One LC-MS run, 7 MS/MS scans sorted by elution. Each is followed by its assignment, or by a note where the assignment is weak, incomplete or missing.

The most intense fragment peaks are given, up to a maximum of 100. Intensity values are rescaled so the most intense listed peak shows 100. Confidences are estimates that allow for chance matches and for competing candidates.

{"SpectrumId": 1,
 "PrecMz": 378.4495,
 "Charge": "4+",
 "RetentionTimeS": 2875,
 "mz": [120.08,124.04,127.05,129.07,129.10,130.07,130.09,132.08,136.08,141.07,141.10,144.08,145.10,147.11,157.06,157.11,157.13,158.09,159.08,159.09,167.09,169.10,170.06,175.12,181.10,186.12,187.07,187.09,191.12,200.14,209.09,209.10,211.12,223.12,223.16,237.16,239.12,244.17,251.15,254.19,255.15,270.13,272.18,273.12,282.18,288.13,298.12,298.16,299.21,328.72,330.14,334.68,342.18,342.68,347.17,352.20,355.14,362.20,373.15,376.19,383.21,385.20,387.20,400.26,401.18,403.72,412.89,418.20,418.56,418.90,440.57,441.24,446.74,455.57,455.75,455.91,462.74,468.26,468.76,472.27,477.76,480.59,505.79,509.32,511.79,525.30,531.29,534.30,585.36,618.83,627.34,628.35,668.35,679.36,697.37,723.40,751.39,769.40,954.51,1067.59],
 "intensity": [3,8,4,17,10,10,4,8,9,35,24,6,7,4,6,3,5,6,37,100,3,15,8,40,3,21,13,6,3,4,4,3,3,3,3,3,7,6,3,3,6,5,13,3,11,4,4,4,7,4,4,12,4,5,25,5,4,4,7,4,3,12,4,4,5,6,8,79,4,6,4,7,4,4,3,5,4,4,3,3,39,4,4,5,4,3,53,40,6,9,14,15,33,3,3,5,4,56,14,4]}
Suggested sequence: AGEWLK[Carbamidomethyl]THLAGDR
How sure: 0.75
Fragment annotation: 175.12: y1, 347.17: y3, 418.20: y4, 531.29: y5, 668.35: y6, 334.68: y6 2+, 769.40: y7, 385.20: y7 2+, 954.51: y8, 477.76: y8 2+, 1067.59: y9, 534.30: y9 2+, 627.34: y10 2+, 418.56: y10 3+, 480.59: y12 3+, 129.07: b2, 157.11: y1-H2O, 158.09: y1-NH3, 273.12: y2-NH3, 330.14: y3-NH3, 401.18: y4-NH3, 751.39: y7-H2O, 376.19: y7-H2O 2+, 468.76: y8-H2O 2+, 525.30: y9-H2O 2+, 618.83: y10-NH3 2+, 159.08: internal GE-CO, 187.07: internal GE, 211.12: internal TH-CO, 223.16: internal HL-CO, 239.12: internal TH, 251.15: internal HL, 299.21: internal LK[Carbamidomethyl], 352.20: internal THL, 355.14: internal GEW-H2O, 373.15: internal GEW, 400.26: internal LK[Carbamidomethyl]T, 159.09: imm. W

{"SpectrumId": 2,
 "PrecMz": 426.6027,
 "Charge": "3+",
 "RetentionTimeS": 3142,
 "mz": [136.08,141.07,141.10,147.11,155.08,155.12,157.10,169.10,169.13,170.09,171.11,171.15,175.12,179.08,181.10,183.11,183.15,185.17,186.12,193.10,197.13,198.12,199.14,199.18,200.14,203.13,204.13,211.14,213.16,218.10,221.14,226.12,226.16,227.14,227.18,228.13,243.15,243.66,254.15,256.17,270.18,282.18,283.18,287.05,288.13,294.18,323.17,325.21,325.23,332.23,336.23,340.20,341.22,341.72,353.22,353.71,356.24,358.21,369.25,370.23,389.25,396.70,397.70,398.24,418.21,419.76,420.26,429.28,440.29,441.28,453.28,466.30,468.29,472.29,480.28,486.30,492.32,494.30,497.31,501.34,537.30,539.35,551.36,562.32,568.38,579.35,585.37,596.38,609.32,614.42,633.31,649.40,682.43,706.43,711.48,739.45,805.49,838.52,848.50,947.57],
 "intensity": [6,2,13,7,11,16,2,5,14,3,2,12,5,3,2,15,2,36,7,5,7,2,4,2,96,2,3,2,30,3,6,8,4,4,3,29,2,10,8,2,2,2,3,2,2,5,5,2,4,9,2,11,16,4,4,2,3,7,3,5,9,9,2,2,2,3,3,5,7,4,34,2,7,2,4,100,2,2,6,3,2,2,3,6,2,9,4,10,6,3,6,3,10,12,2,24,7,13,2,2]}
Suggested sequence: NILVVGPVPGK[Carbamidomethyl]K
How sure: 0.65
Other possibilities: NILVVGPVPGKK[Carbamidomethyl] 0.10
The peaks do not settle the modification site.
Fragment annotation under the best match: 147.11: y1, 332.23: y2, 389.25: y3, 486.30: y4, 243.66: y4 2+, 585.37: y5, 682.43: y6, 341.72: y6 2+, 739.45: y7, 370.23: y7 2+, 838.52: y8, 419.76: y8 2+, 228.13: b2, 341.22: b3, 440.29: b4, 539.35: b5, 596.38: b6, 468.29: y4-H2O, 579.35: b6-NH3, 200.14: a2, 568.38: a6, 155.08: internal GP, 157.10: internal VG, 169.13: internal PV-CO, 171.15: internal VV-CO, 185.17: internal LV-CO, 197.13: internal PV, 199.14: internal VV, 199.18: internal IL-CO, 213.16: internal LV, 227.18: internal IL, 243.15: internal GK[Carbamidomethyl], 254.15: internal VGP, 256.17: internal VVG, 294.18: internal PVP, 340.20: internal PGK[Carbamidomethyl], 353.22: internal VVGP, 369.25: internal LVVG, 420.26: y8 2+ isotope

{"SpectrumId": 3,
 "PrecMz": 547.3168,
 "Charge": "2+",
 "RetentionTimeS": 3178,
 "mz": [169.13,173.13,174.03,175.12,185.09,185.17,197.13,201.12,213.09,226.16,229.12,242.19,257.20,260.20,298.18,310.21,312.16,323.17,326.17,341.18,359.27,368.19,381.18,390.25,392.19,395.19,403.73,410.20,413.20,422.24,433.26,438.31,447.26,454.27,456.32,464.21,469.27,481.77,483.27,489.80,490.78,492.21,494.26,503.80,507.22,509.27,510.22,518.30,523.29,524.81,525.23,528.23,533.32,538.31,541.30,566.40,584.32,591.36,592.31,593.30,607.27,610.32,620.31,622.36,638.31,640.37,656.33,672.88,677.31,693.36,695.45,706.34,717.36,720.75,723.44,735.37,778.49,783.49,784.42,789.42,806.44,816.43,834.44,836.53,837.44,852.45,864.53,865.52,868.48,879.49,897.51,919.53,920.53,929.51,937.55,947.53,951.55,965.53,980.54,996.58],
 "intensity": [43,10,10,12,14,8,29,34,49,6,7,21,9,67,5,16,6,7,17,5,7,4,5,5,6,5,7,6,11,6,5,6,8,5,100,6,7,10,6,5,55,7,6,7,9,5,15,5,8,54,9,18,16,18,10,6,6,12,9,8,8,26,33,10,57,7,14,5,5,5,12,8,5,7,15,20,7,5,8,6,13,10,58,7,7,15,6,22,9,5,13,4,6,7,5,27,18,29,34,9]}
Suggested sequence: KPDLSD[Dehydrated]PVLK
How sure: 0.75
Other possibilities: KPDLS[Dehydrated]DPVLK 0.10
The peaks do not settle the modification site.
Fragment annotation under the best match: 260.20: y2, 359.27: y3, 456.32: y4, 640.37: y6, 868.48: y8, 965.53: y9, 483.27: y9 2+, 226.16: b2, 341.18: b3, 454.27: b4, 541.30: b5, 638.31: b6, 735.37: b7, 368.19: b7 2+, 834.44: b8, 947.53: b9, 242.19: y2-H2O, 438.31: y4-H2O, 622.36: y6-H2O, 323.17: b3-H2O, 523.29: b5-H2O, 620.31: b6-H2O, 717.36: b7-H2O, 816.43: b8-H2O, 929.51: b9-H2O, 610.32: a6, 806.44: a8, 919.53: a9, 538.31: precursor-H2O 2+, 310.21: internal PVL, 326.17: internal PDL, 381.18: internal SD[Dehydrated]PV, 395.19: internal LSD[Dehydrated]P, 413.20: internal PDLS, 510.22: internal PDLSD[Dehydrated], 607.27: internal PDLSD[Dehydrated]P

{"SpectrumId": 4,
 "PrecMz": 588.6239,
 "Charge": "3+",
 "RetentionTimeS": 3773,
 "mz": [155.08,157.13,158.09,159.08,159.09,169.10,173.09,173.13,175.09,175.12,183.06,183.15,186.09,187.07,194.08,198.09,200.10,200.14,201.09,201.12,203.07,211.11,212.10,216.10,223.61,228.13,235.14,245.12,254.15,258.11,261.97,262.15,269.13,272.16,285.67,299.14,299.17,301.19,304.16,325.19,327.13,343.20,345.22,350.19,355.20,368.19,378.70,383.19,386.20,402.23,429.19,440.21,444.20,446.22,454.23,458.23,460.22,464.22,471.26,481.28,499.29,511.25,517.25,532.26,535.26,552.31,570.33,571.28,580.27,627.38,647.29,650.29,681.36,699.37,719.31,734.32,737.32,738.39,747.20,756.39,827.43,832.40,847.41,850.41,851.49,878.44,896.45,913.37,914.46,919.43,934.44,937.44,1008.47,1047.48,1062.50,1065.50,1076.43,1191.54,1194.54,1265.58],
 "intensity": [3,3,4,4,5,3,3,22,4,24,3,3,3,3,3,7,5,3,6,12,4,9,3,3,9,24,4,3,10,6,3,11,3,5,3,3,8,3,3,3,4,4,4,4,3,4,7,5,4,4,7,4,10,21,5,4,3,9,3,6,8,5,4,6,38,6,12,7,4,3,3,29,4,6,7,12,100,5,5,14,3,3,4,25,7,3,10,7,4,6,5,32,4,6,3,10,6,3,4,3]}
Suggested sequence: VQASLAEGASLSDAW[Oxidation]SR
How sure: 0.90
Fragment annotation: 175.12: y1, 262.15: y2, 464.22: y3, 535.26: y4, 650.29: y5, 737.32: y6, 850.41: y7, 937.44: y8, 1008.47: y9, 1065.50: y10, 1194.54: y11, 1265.58: y12, 228.13: b2, 299.17: b3, 386.20: b4, 499.29: b5, 570.33: b6, 699.37: b7, 756.39: b8, 827.43: b9, 914.46: b10, 158.09: y1-NH3, 245.12: y2-NH3, 446.22: y3-H2O, 223.61: y3-H2O 2+, 517.25: y4-H2O, 719.31: y6-H2O, 832.40: y7-H2O, 919.43: y8-H2O, 460.22: y8-H2O 2+, 1047.48: y10-H2O, 211.11: b2-NH3, 368.19: b4-H2O, 481.28: b5-H2O, 552.31: b6-H2O, 681.36: b7-H2O, 896.45: b10-H2O, 200.14: a2, 159.08: internal AS, 173.09: internal AE-CO, 173.13: internal SL-CO, 187.07: internal EG, 198.09: internal GAS-H2O, 200.10: internal QA, 201.09: internal AE, 201.12: internal SL, 203.07: internal SD, 216.10: internal GAS, 254.15: internal ASL-H2O, 258.11: internal AEG, 272.16: internal ASL, 343.20: internal ASLA, 159.09: imm. W

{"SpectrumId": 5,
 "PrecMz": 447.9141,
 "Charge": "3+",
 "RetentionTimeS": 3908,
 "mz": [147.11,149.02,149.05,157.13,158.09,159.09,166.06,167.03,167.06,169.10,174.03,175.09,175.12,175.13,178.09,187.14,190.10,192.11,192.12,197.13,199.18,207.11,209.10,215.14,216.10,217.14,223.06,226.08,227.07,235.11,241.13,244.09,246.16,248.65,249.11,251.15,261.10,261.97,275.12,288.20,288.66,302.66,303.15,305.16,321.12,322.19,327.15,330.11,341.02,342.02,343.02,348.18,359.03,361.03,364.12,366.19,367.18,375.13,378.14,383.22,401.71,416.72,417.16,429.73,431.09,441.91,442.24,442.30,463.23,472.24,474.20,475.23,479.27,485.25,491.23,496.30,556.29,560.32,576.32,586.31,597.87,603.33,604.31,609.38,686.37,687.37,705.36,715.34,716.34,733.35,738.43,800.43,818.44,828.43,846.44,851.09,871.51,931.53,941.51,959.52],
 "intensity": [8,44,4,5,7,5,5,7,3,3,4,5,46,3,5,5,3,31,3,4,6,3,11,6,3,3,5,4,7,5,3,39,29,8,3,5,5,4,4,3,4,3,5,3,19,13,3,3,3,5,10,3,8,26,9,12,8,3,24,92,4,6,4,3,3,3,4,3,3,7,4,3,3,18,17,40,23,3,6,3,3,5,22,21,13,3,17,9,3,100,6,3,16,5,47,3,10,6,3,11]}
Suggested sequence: [Acetyl]-YRELELIHAR
How sure: 0.50
Fragment annotation: 175.12: y1, 246.16: y2, 383.22: y3, 192.11: y3 2+, 496.30: y4, 248.65: y4 2+, 609.38: y5, 738.43: y6, 491.23: b3, 604.31: b4, 302.66: b4 2+, 733.35: b5, 367.18: b5 2+, 846.44: b6, 959.52: b7, 158.09: y1-NH3, 366.19: y3-NH3, 479.27: y4-NH3, 560.32: y9-NH3 2+, 474.20: b3-NH3, 715.34: b5-H2O, 828.43: b6-H2O, 941.51: b7-H2O, 178.09: a1, 463.23: a3, 576.32: a4, 705.36: a5, 818.44: a6, 931.53: a7, 441.91: precursor-H2O 3+, 442.24: precursor-NH3 3+, 209.10: internal HA, 251.15: internal IH, 322.19: internal IHA

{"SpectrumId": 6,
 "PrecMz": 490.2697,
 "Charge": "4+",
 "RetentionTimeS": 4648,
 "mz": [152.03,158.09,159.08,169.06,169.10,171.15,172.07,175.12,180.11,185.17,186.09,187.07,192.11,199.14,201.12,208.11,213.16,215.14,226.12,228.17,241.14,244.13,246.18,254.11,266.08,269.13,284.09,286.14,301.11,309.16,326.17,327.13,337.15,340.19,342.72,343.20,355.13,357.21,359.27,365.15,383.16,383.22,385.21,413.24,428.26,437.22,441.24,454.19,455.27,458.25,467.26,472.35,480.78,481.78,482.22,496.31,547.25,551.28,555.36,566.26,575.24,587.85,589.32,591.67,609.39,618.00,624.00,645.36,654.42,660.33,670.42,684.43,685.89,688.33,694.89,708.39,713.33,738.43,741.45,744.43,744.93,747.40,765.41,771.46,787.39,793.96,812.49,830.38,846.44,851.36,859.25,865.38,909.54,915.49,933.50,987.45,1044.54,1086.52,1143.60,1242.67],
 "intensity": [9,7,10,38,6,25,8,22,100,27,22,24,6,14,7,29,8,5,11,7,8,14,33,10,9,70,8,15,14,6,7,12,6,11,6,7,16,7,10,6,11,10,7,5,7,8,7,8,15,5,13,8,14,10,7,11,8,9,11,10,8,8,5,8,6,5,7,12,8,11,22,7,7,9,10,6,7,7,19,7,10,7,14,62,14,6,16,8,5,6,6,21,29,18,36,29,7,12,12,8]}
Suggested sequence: ANGEVVVDKIPAGPDLIVK with an aluminium ion in place of three protons (+23.958 Da); the site is not settled
How sure: 0.90
Fragment annotation: 246.18: y2, 359.27: y3, 472.35: y4, 684.43: y6, 342.72: y6 2+, 741.45: y7, 812.49: y8, 909.54: y9, 455.27: y9 2+, 645.36: y12 2+, 694.89: y13 2+, 744.43: y14 2+, 793.96: y15 2+, 591.67: y17 3+, 186.09: b2, 228.17: y2-H2O, 685.89: y13-H2O 2+, 169.06: b2-NH3, 355.13: b4-NH3, 454.19: b5-NH3, 158.09: a2, 226.12: internal PAG, 286.14: internal GEV, 301.11: internal NGE, 326.17: internal PDL, 385.21: internal GEVV, 551.28: internal PAGPDL, 744.93: y14 2+ isotope

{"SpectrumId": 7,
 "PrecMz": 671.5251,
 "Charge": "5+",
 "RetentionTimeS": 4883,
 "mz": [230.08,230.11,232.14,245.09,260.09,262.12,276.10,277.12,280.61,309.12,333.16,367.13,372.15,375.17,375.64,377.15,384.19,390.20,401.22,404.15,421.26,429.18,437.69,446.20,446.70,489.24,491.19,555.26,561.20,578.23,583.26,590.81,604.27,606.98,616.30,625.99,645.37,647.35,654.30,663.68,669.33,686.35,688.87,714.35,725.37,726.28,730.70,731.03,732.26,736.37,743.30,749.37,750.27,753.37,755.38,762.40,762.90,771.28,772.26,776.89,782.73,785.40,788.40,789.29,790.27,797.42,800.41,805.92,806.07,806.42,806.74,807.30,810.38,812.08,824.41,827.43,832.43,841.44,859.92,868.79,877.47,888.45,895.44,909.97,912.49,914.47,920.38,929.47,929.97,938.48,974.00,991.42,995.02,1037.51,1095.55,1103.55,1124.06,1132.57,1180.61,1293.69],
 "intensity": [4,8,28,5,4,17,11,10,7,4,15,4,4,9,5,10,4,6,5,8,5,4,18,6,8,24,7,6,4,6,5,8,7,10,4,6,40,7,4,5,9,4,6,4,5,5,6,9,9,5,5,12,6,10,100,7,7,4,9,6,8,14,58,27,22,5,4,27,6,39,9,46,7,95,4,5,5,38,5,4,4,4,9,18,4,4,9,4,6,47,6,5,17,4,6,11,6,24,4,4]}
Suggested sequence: TGAM[Oxidation]NSGDGIAVGW[Dioxidation]LGHASFKDQEGRELFVR
How sure: 0.85
Fragment annotation: 421.26: y3, 688.87: y11 2+, 762.40: y12 2+, 805.92: y13 2+, 841.44: y14 2+, 909.97: y15 2+, 606.98: y15 3+, 938.48: y16 2+, 625.99: y16 3+, 995.02: y17 2+, 663.68: y17 3+, 736.37: y18 3+, 1132.57: y19 2+, 755.38: y19 3+, 788.40: y20 3+, 812.08: y21 3+, 868.79: y23 3+, 230.11: b3, 377.15: b4, 491.19: b5, 578.23: b6, 750.27: b8, 807.30: b9, 920.38: b10, 991.42: b11, 645.37: y5-H2O, 832.43: y14-H2O 2+, 929.47: y16-H2O 2+, 929.97: y16-NH3 2+, 1095.55: y18-NH3 2+, 1124.06: y19-NH3 2+, 561.20: b6-NH3, 732.26: b8-H2O, 743.30: b9-CH4SO, 789.29: b9-H2O, 790.27: b9-NH3, 230.08: internal GDG, 260.09: internal SGD, 276.10: internal GW[Dioxidation], 375.17: internal VGW[Dioxidation], 446.20: internal AVGW[Dioxidation], 762.90: y12 2+ isotope, 806.42: y13 2+ isotope

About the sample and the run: Sample: Chlamydomonas reinhardtii. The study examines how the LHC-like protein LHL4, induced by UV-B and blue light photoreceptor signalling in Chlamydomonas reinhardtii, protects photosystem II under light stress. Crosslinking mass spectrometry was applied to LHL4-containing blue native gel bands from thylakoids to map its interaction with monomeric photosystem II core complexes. Peptides were produced with trypsin as the protease. Measurements were performed with Orbitrap Exploris 480 as the instrument.